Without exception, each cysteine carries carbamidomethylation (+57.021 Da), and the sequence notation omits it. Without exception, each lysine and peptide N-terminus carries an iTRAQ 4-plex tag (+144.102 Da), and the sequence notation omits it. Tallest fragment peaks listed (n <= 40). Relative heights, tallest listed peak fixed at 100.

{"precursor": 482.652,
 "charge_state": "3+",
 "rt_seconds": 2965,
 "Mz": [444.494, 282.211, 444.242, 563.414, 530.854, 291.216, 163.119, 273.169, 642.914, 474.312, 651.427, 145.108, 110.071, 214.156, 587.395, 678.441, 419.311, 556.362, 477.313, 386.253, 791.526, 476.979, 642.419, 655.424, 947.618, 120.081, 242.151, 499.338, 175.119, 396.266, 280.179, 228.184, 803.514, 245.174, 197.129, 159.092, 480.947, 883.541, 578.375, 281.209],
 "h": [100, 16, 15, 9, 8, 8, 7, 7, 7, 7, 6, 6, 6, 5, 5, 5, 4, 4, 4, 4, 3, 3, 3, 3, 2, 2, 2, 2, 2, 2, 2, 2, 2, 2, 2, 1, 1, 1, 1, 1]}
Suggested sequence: QILGVIDKK
Match confidence: very strong, 99%
Molecular formula: C58[13C]9H120N15[15N]3O16
Share of listed intensity explained: 38%
Bonds covered: 8 of 8
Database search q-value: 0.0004
Source protein: Caprin-1 (CAPRIN1, Q14444)
Residues: 56-64
Species: Homo sapiens
Precursor neutral mass: 1444.934 Da
Order not fixed by the main ion series: none
Assigned peaks: 282.211 = y2^2+, 563.414 = y2, 530.854 = y7^2+, 291.216 = y1, 273.169 = b1, 474.312 = y6^2+, 145.108 = cleaved tag, 587.395 = y8^2+, 678.441 = y3, 556.362 = b4, 477.313 = parent-NH3^3+ 13C, 386.253 = b2, 791.526 = y4, 476.979 = parent-NH3^3+, 655.424 = b5, 947.618 = y6, 499.338 = b3, 396.266 = y4^2+, 245.174 = a1, 883.541 = b7, 578.375 = b8^2+

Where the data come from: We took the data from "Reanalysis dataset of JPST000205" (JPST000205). Origin (species): Homo sapiens. Sample details: strain: HCT116; material: cells; health: colorectal cancer; itraq mix: metastatic clone (116, 117) vs non-metastatic parent clone (114, 115). The protease used was trypsin. Instrument: LTQ Orbitrap Velos.